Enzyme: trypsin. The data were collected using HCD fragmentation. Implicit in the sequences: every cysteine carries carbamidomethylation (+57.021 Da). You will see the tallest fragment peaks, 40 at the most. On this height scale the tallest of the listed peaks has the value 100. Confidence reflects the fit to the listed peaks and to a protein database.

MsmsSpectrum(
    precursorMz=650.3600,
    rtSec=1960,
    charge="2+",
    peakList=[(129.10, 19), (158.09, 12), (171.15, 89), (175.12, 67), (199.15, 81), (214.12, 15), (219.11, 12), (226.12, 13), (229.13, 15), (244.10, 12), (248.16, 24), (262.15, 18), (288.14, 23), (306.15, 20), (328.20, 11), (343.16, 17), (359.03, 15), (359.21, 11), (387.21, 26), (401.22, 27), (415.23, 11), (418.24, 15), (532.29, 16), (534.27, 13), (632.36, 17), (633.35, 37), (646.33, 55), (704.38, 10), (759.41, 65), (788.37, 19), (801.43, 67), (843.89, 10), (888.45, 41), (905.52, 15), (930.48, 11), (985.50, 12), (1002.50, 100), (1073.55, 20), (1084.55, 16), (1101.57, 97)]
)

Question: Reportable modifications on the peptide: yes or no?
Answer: Negative.

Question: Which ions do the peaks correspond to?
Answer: {"y1": 175.12, "y2": 262.15, "y4": 418.24, "y5": 532.29, "y6": 646.33, "y7": 759.41, "y8": 888.45, "y9": 1002.50, "y10": 1101.57, "b2": 199.15, "y1-NH3": 158.09, "y4-NH3": 401.22, "y10-NH3": 1084.55, "a2": 171.15, "internal VN": 214.12, "internal NE": 244.10, "internal VNE": 343.16}

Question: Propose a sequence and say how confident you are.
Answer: VVVNELNNGVSR (high, 99%)

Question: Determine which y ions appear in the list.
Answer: y1, y2, y4, y5, y6, y7, y8, y9 and y10.

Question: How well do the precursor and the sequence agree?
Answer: Taking 650.3544 as the calculated m/z, the error equals +8.6 ppm.

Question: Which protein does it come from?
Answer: Bromodomain and WD repeat-containing protein 3 (BRWD3, Q6RI45), residues 733 to 744.

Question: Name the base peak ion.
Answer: Assignment for m/z 1002.50: y9, i.e. the last 9 residues (NELNNGVSR), charge 1+.